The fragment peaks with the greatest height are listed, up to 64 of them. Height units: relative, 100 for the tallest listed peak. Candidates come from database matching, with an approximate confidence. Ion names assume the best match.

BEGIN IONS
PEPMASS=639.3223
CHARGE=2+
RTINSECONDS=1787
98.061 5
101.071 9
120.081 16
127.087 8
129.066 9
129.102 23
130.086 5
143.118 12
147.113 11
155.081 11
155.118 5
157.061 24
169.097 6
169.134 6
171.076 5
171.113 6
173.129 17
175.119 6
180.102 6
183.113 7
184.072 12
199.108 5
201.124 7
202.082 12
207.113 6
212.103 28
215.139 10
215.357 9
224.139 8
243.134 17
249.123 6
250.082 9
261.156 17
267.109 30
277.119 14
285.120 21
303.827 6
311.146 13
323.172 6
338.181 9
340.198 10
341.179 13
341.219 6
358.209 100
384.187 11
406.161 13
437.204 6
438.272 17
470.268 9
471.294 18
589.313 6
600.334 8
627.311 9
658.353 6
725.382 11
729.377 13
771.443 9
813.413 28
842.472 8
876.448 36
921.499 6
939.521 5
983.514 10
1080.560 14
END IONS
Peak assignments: y1 +K at 147.113; y2 +N at 261.156; y3 +P at 358.209; y4 +L at 471.294; y5 +E at 600.334; y6 +E at 729.377; y7 +F at 876.448; b2 +[+57.0215]-GS at 202.082; y1-H2O at 129.102; y1-NH3 at 130.086; y3-H2O at 340.198; y3-NH3 at 341.179; b2-H2O at 184.072; b3-H2O at 285.120; b4-H2O at 384.187; internal FEE at 406.161; Imm-F at 120.081
What it could be: {"[+57.0215]-GSTVFEELPNK": "70%"}
Observed mass: 1276.630 Da

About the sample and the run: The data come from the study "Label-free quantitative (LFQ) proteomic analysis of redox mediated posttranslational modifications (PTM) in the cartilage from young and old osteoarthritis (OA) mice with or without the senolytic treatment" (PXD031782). The sample was prepared from Mus musculus. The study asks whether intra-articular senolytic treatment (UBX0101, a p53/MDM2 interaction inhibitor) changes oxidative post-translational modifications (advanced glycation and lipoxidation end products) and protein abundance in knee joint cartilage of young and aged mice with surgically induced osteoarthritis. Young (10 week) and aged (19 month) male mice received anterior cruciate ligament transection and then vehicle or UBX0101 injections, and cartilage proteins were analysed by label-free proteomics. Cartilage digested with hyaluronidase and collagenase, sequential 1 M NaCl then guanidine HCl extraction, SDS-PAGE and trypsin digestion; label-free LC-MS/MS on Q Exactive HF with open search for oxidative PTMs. Recorded for this sample: strain: C57BL/6; material: knee joint cartilage; health: osteoarthritis (anterior cruciate ligament transection). Proteolysis was carried out with trypsin. The instrument in this experiment was Q Exactive HF.